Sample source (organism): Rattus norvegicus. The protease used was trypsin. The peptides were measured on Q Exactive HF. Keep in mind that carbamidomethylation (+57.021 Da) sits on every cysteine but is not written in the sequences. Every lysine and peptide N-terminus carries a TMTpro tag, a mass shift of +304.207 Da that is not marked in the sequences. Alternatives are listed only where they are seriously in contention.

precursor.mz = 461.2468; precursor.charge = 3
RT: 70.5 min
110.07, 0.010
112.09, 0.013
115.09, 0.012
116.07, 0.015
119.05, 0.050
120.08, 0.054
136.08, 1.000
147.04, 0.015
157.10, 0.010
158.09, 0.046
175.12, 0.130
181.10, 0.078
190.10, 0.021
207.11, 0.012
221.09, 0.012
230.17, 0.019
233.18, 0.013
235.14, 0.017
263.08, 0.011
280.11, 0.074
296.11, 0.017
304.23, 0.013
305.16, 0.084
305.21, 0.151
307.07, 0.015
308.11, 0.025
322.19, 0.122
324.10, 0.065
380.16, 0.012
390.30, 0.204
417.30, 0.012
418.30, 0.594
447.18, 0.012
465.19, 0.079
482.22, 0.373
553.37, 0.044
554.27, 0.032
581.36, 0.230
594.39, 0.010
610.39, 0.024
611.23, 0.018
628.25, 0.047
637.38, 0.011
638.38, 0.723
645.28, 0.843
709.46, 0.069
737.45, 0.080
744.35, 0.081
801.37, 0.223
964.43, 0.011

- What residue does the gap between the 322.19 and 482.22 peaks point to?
  It works out to 160.03, which fits cysteine (C) with carbamidomethylation (residue mass 160.03).

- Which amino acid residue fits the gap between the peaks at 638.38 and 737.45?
  The observed gap, 99.07, agrees with the residue mass of valine (V), 99.07.

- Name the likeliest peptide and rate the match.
  LYGVYCFR [99%]

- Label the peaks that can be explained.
  immonium R-NH3 = 112.09, immonium F = 120.08, immonium Y = 136.08, internal GV = 157.10, y1-NH3 = 158.09, y1 = 175.12, internal YG = 221.09, internal CF-CO = 280.11, internal YC-CO = 296.11, y2-NH3 = 305.16, cleaved tag = 305.21, internal CF = 308.11, y2 = 322.19, internal YC = 324.10, a1 = 390.30, b1 = 418.30, y3-NH3 = 465.19, y3 = 482.22, a2 = 553.37, b2 = 581.36, a3 = 610.39, y4-NH3 = 628.25, b3 = 638.38, y4 = 645.28, a4 = 709.46, b4 = 737.45, y5 = 744.35, y6 = 801.37, y7 = 964.43